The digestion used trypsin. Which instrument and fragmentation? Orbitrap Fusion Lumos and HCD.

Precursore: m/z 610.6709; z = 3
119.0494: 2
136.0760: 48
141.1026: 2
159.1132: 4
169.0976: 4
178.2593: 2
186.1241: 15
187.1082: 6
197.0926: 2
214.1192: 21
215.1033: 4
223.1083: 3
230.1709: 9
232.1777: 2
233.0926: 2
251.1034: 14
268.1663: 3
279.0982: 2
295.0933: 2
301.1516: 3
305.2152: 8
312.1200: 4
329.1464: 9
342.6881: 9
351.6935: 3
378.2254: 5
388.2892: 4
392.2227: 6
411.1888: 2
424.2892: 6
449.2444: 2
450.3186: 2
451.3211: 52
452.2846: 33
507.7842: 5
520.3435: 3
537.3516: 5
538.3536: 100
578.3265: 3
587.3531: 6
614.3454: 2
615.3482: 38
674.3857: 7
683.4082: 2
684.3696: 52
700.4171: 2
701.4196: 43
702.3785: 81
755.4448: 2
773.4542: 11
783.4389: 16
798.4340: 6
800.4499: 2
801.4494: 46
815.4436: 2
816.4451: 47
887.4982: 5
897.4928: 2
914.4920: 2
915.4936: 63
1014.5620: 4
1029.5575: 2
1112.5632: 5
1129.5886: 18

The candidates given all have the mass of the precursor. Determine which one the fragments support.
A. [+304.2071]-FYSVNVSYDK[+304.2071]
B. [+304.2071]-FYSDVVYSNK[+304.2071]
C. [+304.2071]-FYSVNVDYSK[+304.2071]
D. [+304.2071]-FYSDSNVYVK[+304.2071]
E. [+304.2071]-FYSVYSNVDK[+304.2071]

Selected: C, [+304.2071]-FYSVNVDYSK[+304.2071]. Per candidate, the matched b and y ions number 9 for A, 5 for B, 12 for C, 4 for D and 6 for E.

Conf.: 99%
Marked peaks: 136.0760 imm Y; 159.1132 SV-CO internal; 169.0976 SV-H2O internal; 186.1241 VN-CO internal; 187.1082 SV internal; 214.1192 VN internal; 215.1033 VD internal; 223.1083 YS-CO internal; 233.0926 YS-H2O internal; 251.1034 YS internal; 279.0982 DY internal; 301.1516 SVN internal; 305.2152 intact tag; 329.1464 NVD internal; 424.2892 a1; 451.3211 y1; 452.2846 b1; 520.3435 y2-H2O; 538.3536 y2; 587.3531 a2; 615.3482 b2; 674.3857 a3; 683.4082 y3-H2O; 684.3696 b3-H2O; 701.4196 y3; 702.3785 b3; 773.4542 a4; 783.4389 b4-H2O; 798.4340 y4-H2O; 801.4494 b4; 816.4451 y4; 887.4982 a5; 915.4936 b5; 1014.5620 b6; 1029.5575 y6; 1112.5632 b7-NH3; 1129.5886 b7